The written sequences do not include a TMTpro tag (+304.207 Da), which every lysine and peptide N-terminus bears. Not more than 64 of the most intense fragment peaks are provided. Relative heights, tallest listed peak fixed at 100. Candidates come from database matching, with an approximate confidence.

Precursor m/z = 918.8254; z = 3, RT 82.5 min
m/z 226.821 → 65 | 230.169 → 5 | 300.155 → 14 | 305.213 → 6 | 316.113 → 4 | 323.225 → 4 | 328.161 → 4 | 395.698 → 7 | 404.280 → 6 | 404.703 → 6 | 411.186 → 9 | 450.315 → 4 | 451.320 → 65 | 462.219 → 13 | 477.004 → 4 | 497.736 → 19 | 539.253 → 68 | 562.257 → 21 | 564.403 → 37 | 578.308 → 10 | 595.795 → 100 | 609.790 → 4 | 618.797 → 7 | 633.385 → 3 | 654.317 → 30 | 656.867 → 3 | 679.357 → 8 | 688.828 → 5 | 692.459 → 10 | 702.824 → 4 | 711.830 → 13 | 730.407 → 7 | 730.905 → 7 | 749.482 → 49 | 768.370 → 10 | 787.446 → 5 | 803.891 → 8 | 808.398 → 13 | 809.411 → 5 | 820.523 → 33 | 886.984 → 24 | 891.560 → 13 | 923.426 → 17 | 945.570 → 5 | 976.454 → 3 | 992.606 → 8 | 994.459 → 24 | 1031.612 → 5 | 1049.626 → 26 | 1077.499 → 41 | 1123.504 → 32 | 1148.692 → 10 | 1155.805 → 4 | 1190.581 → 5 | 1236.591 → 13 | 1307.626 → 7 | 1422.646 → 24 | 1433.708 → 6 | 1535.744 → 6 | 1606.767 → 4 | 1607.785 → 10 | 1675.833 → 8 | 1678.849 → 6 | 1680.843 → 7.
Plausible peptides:
* SGETEDAT[+27.9949]IADLAVGTAAGQIK [high]
Calculated monoisotopic mass: 2753.4580 Da
Bond coverage: 19 of 21
Precursor neutral mass: 2753.454 Da
Annotated peaks: {"451.320": "y1", "749.482": "y4", "564.403": "y2", "820.523": "y5", "1123.504": "b8", "1049.626": "y8", "1422.646": "b11", "994.459": "b7", "923.426": "b6", "300.155": "IAD internal", "808.398": "b5", "891.560": "y6", "1236.591": "b9", "578.308": "b3", "692.459": "y3", "1148.692": "y9", "992.606": "y7", "679.357": "b4", "1307.626": "b10", "305.213": "whole tag", "1535.744": "b12", "1031.612": "y8-H2O", "1606.767": "b13", "328.161": "AAGQ internal", "316.113": "EDA internal", "976.454": "b7-H2O"}

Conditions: Proteins were subjected to digestion with trypsin. Run on Orbitrap Fusion Lumos.